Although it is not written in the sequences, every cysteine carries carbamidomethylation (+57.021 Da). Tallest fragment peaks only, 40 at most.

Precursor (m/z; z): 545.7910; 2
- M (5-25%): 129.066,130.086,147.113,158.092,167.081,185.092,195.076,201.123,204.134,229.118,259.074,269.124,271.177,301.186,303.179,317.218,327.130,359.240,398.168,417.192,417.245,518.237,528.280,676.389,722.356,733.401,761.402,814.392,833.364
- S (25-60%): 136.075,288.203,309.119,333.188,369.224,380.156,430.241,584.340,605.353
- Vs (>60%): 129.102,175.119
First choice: [-17.0265]-QAGSAAPRPPR (strong, 90%)
Formula: C46H75N17O14
Explained intensity: 39%
Backbone bonds with an ion: 4 of 10
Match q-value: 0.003
Organism: Homo sapiens
Order not shown by the fragments: Q1-S4, A6-R8
Assigned peaks: 175.12 y1, 369.22 y3, 327.13 b4, 398.17 b5, 722.36 b8, 158.09 y1-NH3, 605.35 y5-NH3, 303.18 y5-NH3++, 676.39 y6-NH3, 417.25 y8-H2O++, 309.12 b4-H2O, 380.16 b5-H2O

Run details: Species in the dataset: Homo sapiens and Mus musculus. Affinity-purified LRRC8A/C volume-regulated anion channel complexes from HEK293 cells (endogenous or overexpressed) were analysed by targeted mass spectrometry. Heavy-labelled reference peptides were used to determine the absolute ratio of LRRC8A to LRRC8C subunits. Affinity-purified complexes digested with iST kit, heavy peptides spiked in; nanoUPLC C18 column, 60 min gradient, Orbitrap Exploris 480 in PRM mode and DDA. The protease here was trypsin. Acquisition was done on Orbitrap Exploris 480.